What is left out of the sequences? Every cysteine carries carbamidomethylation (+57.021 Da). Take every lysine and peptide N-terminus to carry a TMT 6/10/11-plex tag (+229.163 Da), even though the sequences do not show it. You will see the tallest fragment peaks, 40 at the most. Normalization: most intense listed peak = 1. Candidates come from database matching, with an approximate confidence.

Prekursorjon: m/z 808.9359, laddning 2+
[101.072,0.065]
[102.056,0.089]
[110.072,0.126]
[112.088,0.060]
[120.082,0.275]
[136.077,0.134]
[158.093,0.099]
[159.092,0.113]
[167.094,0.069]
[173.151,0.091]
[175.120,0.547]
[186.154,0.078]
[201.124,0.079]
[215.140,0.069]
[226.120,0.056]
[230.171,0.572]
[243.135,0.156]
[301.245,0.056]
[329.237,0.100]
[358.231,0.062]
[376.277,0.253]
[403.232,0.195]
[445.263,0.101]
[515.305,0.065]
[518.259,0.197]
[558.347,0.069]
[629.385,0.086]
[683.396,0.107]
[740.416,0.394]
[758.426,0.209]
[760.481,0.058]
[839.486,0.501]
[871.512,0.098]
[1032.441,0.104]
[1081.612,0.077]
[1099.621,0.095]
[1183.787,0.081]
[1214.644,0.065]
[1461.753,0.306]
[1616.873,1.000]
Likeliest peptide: GASIAELLDDLDR - very high, 99%
Mods: only the fixed ones | Chemical formula: C66[13C]4H118N17[15N]O25 | Calculated mass: 1615.8620 Da | Matched intensity: 58% | Bonds covered: 9 of 12 | From protein: MoaD/ThiS family protein (H16_B2249, Q0JYZ3) | Protein positions: 23-35 | Species: Cupriavidus necator
Matched peaks:
y1	175.12
y3	403.23
y4	518.26
b2	358.23
b3	445.26
b4	558.35
b5	629.39
b6	758.43
b7	871.51
b9	1099.62
b10	1214.64
y1-NH3	158.09
b6-H2O	740.42
b9-H2O	1081.61
parent	1616.87
imm E	102.06
imm R-NH3	112.09
cleaved tag	230.17

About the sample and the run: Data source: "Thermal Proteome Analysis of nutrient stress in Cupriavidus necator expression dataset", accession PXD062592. Biological source: Cupriavidus necator H16. Recorded for this sample: strain: H16; material: cells. The proteins had been digested by trypsin. Data were collected on Q Exactive. Fragment peaks have been charge-reduced to 1+ wherever their charge could be determined.